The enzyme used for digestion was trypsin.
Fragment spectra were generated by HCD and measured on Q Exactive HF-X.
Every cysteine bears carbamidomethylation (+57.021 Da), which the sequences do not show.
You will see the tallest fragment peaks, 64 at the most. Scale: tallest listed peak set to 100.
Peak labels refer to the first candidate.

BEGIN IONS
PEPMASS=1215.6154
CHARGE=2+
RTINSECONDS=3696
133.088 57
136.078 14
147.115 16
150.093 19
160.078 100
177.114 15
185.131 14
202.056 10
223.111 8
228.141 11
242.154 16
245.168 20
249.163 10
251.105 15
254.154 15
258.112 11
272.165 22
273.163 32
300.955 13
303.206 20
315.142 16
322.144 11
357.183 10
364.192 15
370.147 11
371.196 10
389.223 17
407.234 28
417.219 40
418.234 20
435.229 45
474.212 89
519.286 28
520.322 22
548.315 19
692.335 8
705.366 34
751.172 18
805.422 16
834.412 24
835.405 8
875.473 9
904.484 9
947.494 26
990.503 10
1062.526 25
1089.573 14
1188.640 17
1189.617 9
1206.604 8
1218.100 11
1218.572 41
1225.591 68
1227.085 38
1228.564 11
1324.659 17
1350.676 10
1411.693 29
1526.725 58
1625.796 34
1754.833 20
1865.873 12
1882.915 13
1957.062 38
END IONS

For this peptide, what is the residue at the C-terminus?
The residue is lysine (K).

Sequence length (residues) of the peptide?
Residue count: 21.

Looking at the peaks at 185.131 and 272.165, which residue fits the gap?
The difference is 87.034, which corresponds to serine (S), residue mass 87.032.

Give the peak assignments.
y1 +K at 147.115 | y3 +GV at 303.206 | y4 +N[Deamidated] at 418.234 | y5 +T at 519.286 | y6 +W at 705.366 | y7 +E at 834.412 | y8 +L at 947.494 | y9 +D at 1062.526 | y10 +Y at 1225.591 | y11 +V at 1324.659 | y12 +S at 1411.693 | y13 +D at 1526.725 | y14 +V at 1625.796 | y15 +E at 1754.833 | b2 +LA at 185.131 | b3 +S at 272.165 | b4 +Y at 435.229 | b5 +I at 548.315 | b7 +QE at 805.422 | b8 +V at 904.484 | y16-NH3 at 1865.873 | b3-H2O at 254.154 | b4-H2O at 417.219 | b12-H2O at 1350.676 | a4 at 407.234 | a5 at 520.322 | precursor-H2O++ at 1206.604 | SY-CO internal at 223.111 | IQ internal at 242.154 | SY internal at 251.105 | QE internal at 258.112 | ASY internal at 322.144 | QEV internal at 357.183 | SYI internal at 364.192 | IQE internal at 371.196 | immonium Y at 136.078

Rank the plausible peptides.
LASYIQEVDSVYDLEWTN[Deamidated]GVK (0.90)

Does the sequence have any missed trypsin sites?
None.

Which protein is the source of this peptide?
Glycine--tRNA ligase alpha subunit (glyQ, A0AAW8R830, Carnobacterium divergens), residues 168 to 188.

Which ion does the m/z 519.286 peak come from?
Ion y5 is the peak at m/z 519.286: the last 5 residues (TNGVK), charge 1+.

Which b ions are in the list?
b2, b3, b4, b5, b7 and b8.